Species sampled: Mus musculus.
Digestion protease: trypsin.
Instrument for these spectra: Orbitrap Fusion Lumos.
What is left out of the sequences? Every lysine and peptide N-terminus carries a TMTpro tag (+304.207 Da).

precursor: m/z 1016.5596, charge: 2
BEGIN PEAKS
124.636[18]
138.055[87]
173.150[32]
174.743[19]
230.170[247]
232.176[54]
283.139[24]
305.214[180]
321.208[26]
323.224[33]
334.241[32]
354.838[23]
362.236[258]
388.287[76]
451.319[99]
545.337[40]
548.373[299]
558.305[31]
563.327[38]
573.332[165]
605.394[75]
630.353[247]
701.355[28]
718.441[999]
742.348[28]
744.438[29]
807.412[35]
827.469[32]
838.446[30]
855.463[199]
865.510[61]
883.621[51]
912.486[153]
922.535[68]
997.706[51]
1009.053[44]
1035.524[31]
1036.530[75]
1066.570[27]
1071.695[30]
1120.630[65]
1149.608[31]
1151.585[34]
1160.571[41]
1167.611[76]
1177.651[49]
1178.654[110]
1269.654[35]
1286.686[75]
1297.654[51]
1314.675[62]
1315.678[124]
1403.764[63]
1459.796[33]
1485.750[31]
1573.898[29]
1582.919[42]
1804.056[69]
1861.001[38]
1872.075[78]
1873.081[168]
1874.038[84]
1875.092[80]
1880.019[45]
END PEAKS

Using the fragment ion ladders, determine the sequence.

Converting the precursor at m/z 1016.5596 (2+) to neutral mass gives 2031.105 Da.

From a start of water plus a proton (19.018), the y ions read from the C-terminal end:
y1 451.319: +432.301 = K(+304.21)
y2 548.373: +97.054 = P
y3 605.394: +57.021 = G
y4 718.441: +113.047 = P(+15.99)
y5 865.510: +147.069 = F
y6 922.535: +57.025 = G
y8 1120.630: +198.095 = a gap that may be P + T (this step gives no order)
y9 1177.651: +57.021 = G
y? 1459.796: +282.145 = a gap, not read here
From the last y ion to the intact peptide (MH+): 572.32 = a gap that may be H + M, after taking off the terminal +304.21 (this step gives no order)

b series, N-terminal end first, starting from the mass of a proton (1.007):
b1 362.236: +361.229 = G with the terminal +304.21
b3 573.332: +211.096 = a gap that may be N + P (this step gives no order)
b4 630.353: +57.021 = G
b6 855.463: +225.110 = a gap that may be P + Q (this step gives no order)
b7 912.486: +57.023 = G
b? 1167.611: +255.125 = a gap, not read here
b? 1314.675: +147.064 = F

These steps get as far as G[211.096 Da]G[225.110 Da]G[198.095 Da]GFP[+15.9949]GPK, leaving the gaps open.

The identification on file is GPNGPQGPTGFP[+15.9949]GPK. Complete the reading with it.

PN weighs 211.096, for the gap of 211.096.
PQ weighs 225.111, for the gap of 225.110.
PT weighs 198.100, for the gap of 198.095.
Total: 2031.103 Da calculated, 2031.105 Da from the precursor.

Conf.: fairly high, 90%
Assignments:
ion	m/z
y4	718.441
y2	548.373
b1	362.236
b4	630.353
b6	855.463
intact tag	305.214
b3	573.332
b7	912.486
y1	451.319
b10	1167.611
a11	1286.686
y3	605.394
y6	922.535
y8	1120.630
b11	1314.675
y5	865.510
b11-NH3	1297.654
y9	1177.651
a3	545.337
y12	1459.796
a6	827.469
a1	334.241
internal GPQ	283.139